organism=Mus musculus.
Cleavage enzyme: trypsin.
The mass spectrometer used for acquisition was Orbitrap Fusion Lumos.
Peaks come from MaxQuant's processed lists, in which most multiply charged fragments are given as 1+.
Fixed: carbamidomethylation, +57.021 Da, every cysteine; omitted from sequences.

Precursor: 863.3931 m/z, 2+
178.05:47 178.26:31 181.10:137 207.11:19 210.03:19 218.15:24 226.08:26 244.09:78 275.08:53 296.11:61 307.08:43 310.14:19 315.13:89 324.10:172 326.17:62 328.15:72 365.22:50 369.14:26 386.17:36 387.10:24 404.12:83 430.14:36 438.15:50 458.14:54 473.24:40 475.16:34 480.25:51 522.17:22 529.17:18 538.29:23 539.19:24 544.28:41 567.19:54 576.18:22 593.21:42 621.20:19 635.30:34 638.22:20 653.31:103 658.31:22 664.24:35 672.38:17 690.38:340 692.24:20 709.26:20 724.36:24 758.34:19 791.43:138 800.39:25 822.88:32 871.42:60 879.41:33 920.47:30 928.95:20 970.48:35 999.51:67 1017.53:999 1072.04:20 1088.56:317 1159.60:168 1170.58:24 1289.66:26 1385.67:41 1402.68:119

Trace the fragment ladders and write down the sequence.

Precursor (2+) at m/z 863.3931: neutral mass 1724.772 Da.

Here is the y series, read from the C-terminus and starting from water plus a proton (19.018):
y2 218.15: +199.13 = a mass that would fit A + K
y3 365.22: +147.07 = F
y4 480.25: +115.03 = D
y6 690.38: +210.13 = a mass that would fit L/I + P
y7 791.43: +101.05 = T
y8 920.47: +129.04 = E
y9 1017.53: +97.06 = P
y10 1088.56: +71.03 = A
y11 1159.60: +71.04 = A
y13 1402.68: +243.08 = a mass that would fit D + Q, or E + N
Gap between the last y ion and the whole peptide (MH+): 323.10 = a mass that would fit C(+57.02) + Y

b ions in order from the N-terminus, measured from a proton (1.007):
b2 324.10: +323.09 = a mass that would fit C(+57.02) + Y
b3 438.15: +114.05 = N
b4 567.19: +129.04 = E
b5 638.22: +71.03 = A
b6 709.26: +71.04 = A

These steps get as far as [323.09 Da]NEAAPET[210.13 Da]DF[199.13 Da], leaving the gaps open.

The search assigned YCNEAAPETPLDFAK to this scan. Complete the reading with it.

YC[Carbamidomethyl] weighs 323.094, for the gap of 323.09.
PL weighs 210.137, for the gap of 210.13.
AK weighs 199.132, for the gap of 199.13.
Total: 1724.772 Da calculated, 1724.772 Da from the precursor.

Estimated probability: 99%
Labelled peaks: 218.15 is y2, 226.08 is NE-H2O internal, 244.09 is NE internal, 275.08 is CN internal, 310.14 is PET-H2O internal, 315.13 is NEA internal, 324.10 is b2, 326.17 is PLD internal, 328.15 is PET internal, 365.22 is y3, 386.17 is NEAA internal, 404.12 is CNE internal, 438.15 is b3, 473.24 is PLDF internal, 475.16 is CNEA internal, 480.25 is y4, 538.29 is PETPL internal, 539.19 is a4, 544.28 is PLDFA internal, 567.19 is b4, 621.20 is b5-NH3, 638.22 is b5, 653.31 is PETPLD internal, 672.38 is y6-H2O, 690.38 is y6, 692.24 is b6-NH3, 709.26 is b6, 791.43 is y7, 920.47 is y8, 999.51 is y9-H2O, 1017.53 is y9, 1088.56 is y10, 1159.60 is y11, 1385.67 is y13-NH3, 1402.68 is y13